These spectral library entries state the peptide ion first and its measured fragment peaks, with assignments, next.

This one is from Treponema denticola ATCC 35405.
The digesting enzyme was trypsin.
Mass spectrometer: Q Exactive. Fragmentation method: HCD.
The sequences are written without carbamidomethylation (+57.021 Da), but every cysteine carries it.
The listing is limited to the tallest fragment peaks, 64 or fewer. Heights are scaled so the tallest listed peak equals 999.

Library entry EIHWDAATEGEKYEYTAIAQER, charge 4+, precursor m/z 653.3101
BEGIN PEAKS
(503.258 999) [y4]
(136.076 928) [imm(Y)]
(616.343 484) [y5]
(175.119 319) [y1]
(380.194 319) [b3]
(129.102 317)
(687.380 297) [y6]
(432.221 273) [y3]
(362.183 163) [b3-H2O]
(752.337 149) [b6]
(859.436 132)
(157.134 130) [int. AI-CO]
(120.081 129)
(823.374 112) [b7]
(663.289 108) [b5-H2O]
(681.300 105) [b5]
(334.177 100)
(293.113 88) [int. YE]
(788.431 88) [y7]
(304.162 85) [y2]
(158.093 78) [y1-NH3]
(734.325 78) [b6-H2O]
(287.135 76) [y2-NH3]
(177.103 76)
(1239.533 75) [b11]
(486.231 75) [y4-NH3]
(265.118 74) [int. YT]
(200.103 70) [int. AQ]
(299.139 69)
(415.194 66) [y3-NH3]
(185.129 66) [int. AI]
(215.139 63) [a2]
(205.098 62)
(906.413 60) [b8-H2O]
(566.273 57) [b4]
(324.147 55) [int. HW]
(397.183 55)
(439.173 51) [int. HWD]
(247.108 50) [int. YT-H2O]
(805.364 50) [b7-H2O]
(269.125 50)
(1243.594 47) [y10]
(147.113 46)
(1080.535 45) [y9]
(240.134 44)
(760.817 44)
(145.098 43) [int. AT-CO]
(924.419 43) [b8]
(1053.459 40) [b9]
(307.144 39)
(1035.453 39) [b9-H2O]
(581.246 39)
(469.208 38)
(167.118 38)
(173.092 37) [int. AT]
(830.370 35) [b14 2+]
(607.268 34)
(296.152 33) [int. HW-CO]
(183.077 33)
(187.072 33) [int. DA]
(877.869 33)
(133.043 32)
(1221.523 32) [b11-H2O]
(477.250 32)
END PEAKS
Match probability: 0.99